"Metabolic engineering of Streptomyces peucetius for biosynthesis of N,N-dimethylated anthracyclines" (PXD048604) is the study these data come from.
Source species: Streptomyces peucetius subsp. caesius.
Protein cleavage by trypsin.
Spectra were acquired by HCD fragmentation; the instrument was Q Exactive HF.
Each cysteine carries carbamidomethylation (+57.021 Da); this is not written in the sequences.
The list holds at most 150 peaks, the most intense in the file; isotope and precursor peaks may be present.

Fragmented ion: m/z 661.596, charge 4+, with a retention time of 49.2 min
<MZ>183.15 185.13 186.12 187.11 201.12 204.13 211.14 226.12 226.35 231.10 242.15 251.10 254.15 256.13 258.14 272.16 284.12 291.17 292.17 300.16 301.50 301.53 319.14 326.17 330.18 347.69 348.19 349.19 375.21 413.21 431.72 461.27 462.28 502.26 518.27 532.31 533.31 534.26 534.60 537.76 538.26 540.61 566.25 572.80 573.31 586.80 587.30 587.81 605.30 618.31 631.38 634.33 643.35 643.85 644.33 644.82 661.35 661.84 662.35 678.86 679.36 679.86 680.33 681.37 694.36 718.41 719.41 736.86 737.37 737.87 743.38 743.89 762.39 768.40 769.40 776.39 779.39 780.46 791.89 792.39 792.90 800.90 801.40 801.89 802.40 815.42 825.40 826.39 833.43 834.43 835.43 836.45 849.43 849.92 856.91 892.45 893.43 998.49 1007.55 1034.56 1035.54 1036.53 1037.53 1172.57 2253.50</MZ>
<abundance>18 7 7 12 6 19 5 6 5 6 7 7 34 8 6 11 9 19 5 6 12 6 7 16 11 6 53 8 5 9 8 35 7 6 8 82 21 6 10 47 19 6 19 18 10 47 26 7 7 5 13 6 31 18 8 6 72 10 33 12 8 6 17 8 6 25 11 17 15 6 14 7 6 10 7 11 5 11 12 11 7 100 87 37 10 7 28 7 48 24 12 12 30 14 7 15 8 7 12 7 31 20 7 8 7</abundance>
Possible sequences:
* LRHETGMPIHIAEDPLDSVALGSGK (99%)
PTMs: none; Chemical formula: C114H187N33O37S; Share of listed intensity explained: 60%; Bond coverage: 17 of 24; Measured neutral mass: 2642.355 Da
Peak annotations: 800.90 is b14++ | 801.40 is b14++ isotope | 532.31 is y6 | 348.19 is y4 | 833.43 is y9 | 586.80 is b10++ | 461.27 is y5 | 643.35 is b11++ | 1035.54 is b9 | 849.43 is b15++ | 825.40 is b7 | 587.30 is b10++ isotope | 718.41 is y8 | 834.43 is y9 isotope | 533.31 is y6 isotope | 204.13 is y2 | 291.17 is y3 | 643.85 is b11++ isotope | 183.15 is PI-CO internal | 326.17 is DPL internal | 743.38 is b13++ | 631.38 is y7 | 187.11 is y2-NH3 | 1007.55 is a9 | 678.86 is b12++ | 791.89 is b14-H2O++ | 792.39 is b14-H2O++ isotope | 330.18 is y4-H2O | 719.41 is y8 isotope | 534.60 is b14+++ isotope | 413.21 is b7++ | 679.36 is b12++ isotope | 518.27 is b9++ | 644.33 is y13++ | 349.19 is y4 isotope | 998.49 is b18-NH3++ | 792.90 is b14-H2O++ 2nd isotope | 587.81 is b10++ 2nd isotope | 242.15 is ALG internal | 462.28 is y5 isotope | 743.89 is b13++ isotope | 815.42 is y9-H2O | 186.12 is y2-H2O | 185.13 is IA internal | 534.26 is b14+++ | 694.36 is b6 | 231.10 is ET internal | 258.14 is y6-NH3++ | 679.86 is b12++ 2nd isotope | 347.69 is b6++ | 292.17 is y3 isotope | 211.14 is PI internal